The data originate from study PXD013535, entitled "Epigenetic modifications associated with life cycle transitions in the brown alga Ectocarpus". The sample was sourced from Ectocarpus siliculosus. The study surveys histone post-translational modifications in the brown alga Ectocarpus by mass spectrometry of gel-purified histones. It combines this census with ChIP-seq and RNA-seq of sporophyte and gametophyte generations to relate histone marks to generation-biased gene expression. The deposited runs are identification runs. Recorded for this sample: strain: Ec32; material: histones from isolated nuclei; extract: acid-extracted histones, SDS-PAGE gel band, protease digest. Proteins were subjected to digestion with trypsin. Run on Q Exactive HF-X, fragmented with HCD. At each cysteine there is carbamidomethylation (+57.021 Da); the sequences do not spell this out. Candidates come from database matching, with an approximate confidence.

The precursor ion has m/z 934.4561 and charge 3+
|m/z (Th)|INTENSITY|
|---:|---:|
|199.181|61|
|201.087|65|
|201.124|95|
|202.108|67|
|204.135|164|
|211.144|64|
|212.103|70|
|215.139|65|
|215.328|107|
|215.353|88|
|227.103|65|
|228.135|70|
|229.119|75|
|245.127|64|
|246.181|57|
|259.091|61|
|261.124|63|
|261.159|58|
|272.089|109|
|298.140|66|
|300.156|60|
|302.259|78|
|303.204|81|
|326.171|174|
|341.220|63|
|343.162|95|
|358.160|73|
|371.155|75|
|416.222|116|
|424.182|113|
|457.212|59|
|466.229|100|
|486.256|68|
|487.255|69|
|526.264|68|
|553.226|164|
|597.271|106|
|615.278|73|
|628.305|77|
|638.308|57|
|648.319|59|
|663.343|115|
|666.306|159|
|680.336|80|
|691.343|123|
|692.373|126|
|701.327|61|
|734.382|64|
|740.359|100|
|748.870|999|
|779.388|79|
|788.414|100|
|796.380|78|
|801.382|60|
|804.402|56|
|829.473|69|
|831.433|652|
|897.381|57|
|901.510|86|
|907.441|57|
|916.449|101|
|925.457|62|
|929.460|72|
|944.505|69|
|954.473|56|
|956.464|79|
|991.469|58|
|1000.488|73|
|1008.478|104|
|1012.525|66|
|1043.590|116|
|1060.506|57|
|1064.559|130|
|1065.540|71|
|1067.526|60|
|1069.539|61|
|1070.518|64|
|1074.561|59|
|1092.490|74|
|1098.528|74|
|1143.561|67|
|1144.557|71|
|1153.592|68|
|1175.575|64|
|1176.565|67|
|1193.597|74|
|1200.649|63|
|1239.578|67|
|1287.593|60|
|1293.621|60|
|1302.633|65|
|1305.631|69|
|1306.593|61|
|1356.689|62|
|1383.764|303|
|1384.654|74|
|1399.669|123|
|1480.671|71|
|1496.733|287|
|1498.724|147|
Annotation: 204.135 [y(2) +GK], 303.204 [y(3) +V], 734.382 [y(7)], 831.433 [y(8) +P], 416.222 [y(8) 2+], 944.505 [y(9) +L], 1302.633 [y(12) +NDE], 1399.669 [y(13) +P], 1496.733 [y(14) +P], 748.870 [y(14) 2+], 615.278 [b(6)], 1305.631 [b(12)], 691.343 [y(13)-H2O 2+], 740.359 [y(14)-NH3 2+], 466.229 [b(5)-H2O], 597.271 [b(6)-H2O], 954.473 [b(9)-H2O], 1287.593 [b(12)-H2O], 1384.654 [b(13)-H2O], 228.135 [a(3)], 300.156 [internal LEG], 326.171 [internal PID], 343.162 [internal PSGT], 358.160 [internal DEL], 424.182 [internal PPND], 457.212 [internal PIDM], 487.255 [internal PFLE], 553.226 [internal PPNDE], 628.305 [internal PSGTWV], 666.306 [internal PPNDEL], 701.327 [internal PIDMPF]
Assignment: GTPIDMPFLEGFPPNDELPSGTWVGK 0.90
PTMs: none; Formula: C129H189N29O39S; Precursor mass error: +1.7 ppm; Protein: Lipoxygenase (LOX1, D7G112); Position in protein: 214-239; Organism: Ectocarpus siliculosus; Measured neutral mass: 2800.346 Da